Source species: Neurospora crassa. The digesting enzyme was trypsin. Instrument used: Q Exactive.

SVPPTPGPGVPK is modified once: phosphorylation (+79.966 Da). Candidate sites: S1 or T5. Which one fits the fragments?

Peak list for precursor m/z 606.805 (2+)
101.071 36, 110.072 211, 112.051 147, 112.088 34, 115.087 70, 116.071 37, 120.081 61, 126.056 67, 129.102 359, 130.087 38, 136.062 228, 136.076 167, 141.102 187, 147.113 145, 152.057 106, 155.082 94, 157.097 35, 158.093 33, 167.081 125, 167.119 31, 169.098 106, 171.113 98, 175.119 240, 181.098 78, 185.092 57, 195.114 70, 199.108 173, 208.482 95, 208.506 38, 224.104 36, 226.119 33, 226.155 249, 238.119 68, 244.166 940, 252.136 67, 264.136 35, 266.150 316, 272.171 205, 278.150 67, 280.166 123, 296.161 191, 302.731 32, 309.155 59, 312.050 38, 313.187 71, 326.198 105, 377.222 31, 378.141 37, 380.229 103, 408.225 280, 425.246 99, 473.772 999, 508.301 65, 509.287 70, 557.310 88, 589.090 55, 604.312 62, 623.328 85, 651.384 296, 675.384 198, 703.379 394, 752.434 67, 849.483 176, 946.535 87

The modified site is S1, giving S[+79.9663]VPPTPGPGVPK. Judged by y9++ at 425.246, y10++ at 473.772 and y9+ at 849.483, the fit is to S1 and not to T5.

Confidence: 0.99
What each peak is: y1-H2O+ (129.10) | y1-NH3+ (130.09) | y1+ (147.11) | b2-H3PO4+ (169.10) | y2-H2O+ (226.16) | y2+ (244.17) | PGP internal (252.14) | b3-H3PO4+ (266.15) | PPT-H2O internal (278.15) | PPT internal (296.16) | PGPG internal (309.16) | y7++ (326.20) | PGPGV internal (408.23) | y9++ (425.25) | y10++ (473.77) | y7+ (651.38) | y8+ (752.43) | y9+ (849.48) | y10+ (946.54)